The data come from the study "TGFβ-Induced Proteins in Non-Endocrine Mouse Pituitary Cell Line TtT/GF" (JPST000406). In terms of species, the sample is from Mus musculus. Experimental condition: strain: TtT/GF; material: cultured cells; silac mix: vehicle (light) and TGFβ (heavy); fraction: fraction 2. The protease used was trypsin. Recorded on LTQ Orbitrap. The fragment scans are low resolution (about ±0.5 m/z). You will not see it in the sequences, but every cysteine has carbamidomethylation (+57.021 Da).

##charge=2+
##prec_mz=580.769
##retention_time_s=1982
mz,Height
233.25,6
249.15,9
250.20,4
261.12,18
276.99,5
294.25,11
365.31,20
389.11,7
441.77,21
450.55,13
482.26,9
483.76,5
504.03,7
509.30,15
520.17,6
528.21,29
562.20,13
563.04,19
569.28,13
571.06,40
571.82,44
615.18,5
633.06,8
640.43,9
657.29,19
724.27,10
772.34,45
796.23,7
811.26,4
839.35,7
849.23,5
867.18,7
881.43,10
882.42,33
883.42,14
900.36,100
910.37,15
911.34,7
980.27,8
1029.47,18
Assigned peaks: 294.25 = y2 | 365.31 = y3 | 528.21 = y4 | 657.29 = y5 | 772.34 = y6 | 900.36 = y7 | 450.55 = y7²⁺ | 1029.47 = y8 | 261.12 = b2 | 389.11 = b3 | 504.03 = b4 | 633.06 = b5 | 796.23 = b6 | 867.18 = b7 | 980.27 = b8 | 276.99 = y2-NH3 | 640.43 = y5-NH3 | 441.77 = y7-H2O²⁺ | 615.18 = b5-H2O | 849.23 = b7-H2O | 839.35 = a7 | 571.82 = prec-H2O²⁺
Assignment: MEQDEYALR[+6.0201]
Reliability: 0.99
Next best: none
Backbone bonds with an ion: 8 of 8
Species: Mus musculus